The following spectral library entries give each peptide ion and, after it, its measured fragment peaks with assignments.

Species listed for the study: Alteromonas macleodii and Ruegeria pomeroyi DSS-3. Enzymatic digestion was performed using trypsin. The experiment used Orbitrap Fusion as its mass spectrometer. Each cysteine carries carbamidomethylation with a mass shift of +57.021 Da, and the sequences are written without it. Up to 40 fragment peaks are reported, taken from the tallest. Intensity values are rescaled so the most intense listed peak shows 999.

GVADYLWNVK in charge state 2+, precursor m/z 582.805
157.097 (999) <b2+>
159.076 (145) <int AD-CO>
159.092 (197) <W immonium>
175.119 (199)
183.113 (118)
187.071 (123) <int AD>
187.144 (205)
215.139 (125)
228.134 (169) <b3+>
237.123 (143)
246.181 (200) <y2+>
249.160 (121)
251.102 (116) <int DY-CO>
279.097 (158) <int DY>
288.203 (329)
300.173 (107) <int LW>
301.129 (317) <int WN>
343.198 (163) <y3-NH3+>
350.134 (358) <int ADY>
360.224 (511) <y3+>
392.181 (139) <int DYL>
400.198 (118) <int WNV>
414.213 (159) <int LWN>
463.221 (154) <int ADYL>
524.265 (113)
546.303 (791) <y4+>
639.290 (111)
659.389 (427) <y5+>
665.284 (123)
710.327 (136)
794.331 (202)
822.452 (398) <y6+>
837.408 (151)
900.406 (193)
909.359 (341)
910.375 (314)
928.405 (126)
937.476 (313) <y7+>
1008.514 (545) <y8+>
1022.443 (217)
Certainty: very high, 99%